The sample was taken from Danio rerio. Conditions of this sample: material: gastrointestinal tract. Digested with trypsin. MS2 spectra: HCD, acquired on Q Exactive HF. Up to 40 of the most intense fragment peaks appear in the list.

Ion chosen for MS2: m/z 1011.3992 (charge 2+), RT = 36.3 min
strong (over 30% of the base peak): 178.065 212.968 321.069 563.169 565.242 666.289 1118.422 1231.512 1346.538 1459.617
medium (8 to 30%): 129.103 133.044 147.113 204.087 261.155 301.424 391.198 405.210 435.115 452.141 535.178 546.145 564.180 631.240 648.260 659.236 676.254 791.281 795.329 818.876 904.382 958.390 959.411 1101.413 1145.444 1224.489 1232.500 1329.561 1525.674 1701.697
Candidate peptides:
1. C[Carbamidomethyl]C[Carbamidomethyl]NQLDIC[Carbamidomethyl]YETC[Carbamidomethyl]GSNK	99%
Chemical formula: C78H124N24O31S4; Cleavages seen: 13 of 15; Organism: Danio rerio; Observed mass: 2020.784 Da; Residues whose order the peaks leave open: G13-S14
Assignments: y1 +K = 147.113, y2 +N = 261.155, y4 +GS = 405.210, y5 +C[Carbamidomethyl] = 565.242, y6 +T = 666.289, y7 +E = 795.329, y8 +Y = 958.390, y9 +C[Carbamidomethyl] = 1118.422, y10 +I = 1231.512, y11 +D = 1346.538, y12 +L = 1459.617, y14 +NQ = 1701.697, b2 +C[Carbamidomethyl]C[Carbamidomethyl] = 321.069, b3 +N = 435.115, b4 +Q = 563.169, b5 +L = 676.254, b6 +D = 791.281, y1-H2O = 129.103, y9-NH3 = 1101.413, b4-NH3 = 546.145, b5-NH3 = 659.236, a1 = 133.044, a4 = 535.178, a5 = 648.260